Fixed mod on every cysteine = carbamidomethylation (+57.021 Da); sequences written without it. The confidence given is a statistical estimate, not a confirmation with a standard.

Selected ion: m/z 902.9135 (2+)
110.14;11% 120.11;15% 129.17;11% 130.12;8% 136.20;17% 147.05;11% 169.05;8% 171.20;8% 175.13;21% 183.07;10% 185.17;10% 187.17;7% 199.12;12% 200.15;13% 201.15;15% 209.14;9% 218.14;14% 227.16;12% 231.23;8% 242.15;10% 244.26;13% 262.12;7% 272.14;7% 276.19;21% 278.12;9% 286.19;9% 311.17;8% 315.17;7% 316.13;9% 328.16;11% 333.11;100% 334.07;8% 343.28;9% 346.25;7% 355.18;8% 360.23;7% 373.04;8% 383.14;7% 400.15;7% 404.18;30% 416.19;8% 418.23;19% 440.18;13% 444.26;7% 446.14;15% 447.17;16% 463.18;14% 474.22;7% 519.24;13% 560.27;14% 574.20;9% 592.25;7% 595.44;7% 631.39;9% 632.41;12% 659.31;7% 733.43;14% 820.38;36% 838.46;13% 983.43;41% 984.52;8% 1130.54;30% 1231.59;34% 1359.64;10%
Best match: CGDLQTFYSTLDQTR
Match probability: 0.99
Modified residues: only the fixed ones | Monoisotopic mass: 1803.8098 Da | Precursor error: +1.5 ppm | Bonds covered: 13 of 14 | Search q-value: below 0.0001 | Source protein: Putative virion structural protein 25 (SPN3US_0258, G5DF01) | Position in protein: 224-238 | Protein's organism: Salmonella phage
Marked peaks: 120.11 F immonium, 136.20 Y immonium, 175.13 y1, 200.15 b2-H2O, 218.14 b2, 276.19 y2, 315.17 b3-H2O, 333.11 b3, 404.18 y3, 418.23 a4, 446.14 b4, 519.24 y4, 574.20 b5, 632.41 y5, 733.43 y6, 820.38 y7, 983.43 y8, 984.52 y8 M+1, 1130.54 y9, 1231.59 y10, 1359.64 y11

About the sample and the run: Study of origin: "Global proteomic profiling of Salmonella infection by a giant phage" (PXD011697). Taxonomy: Salmonella phage SPN3US. Digest: trypsin. Instrument | Orbitrap Fusion Lumos. Expect fragment mass errors of up to 0.5 m/z.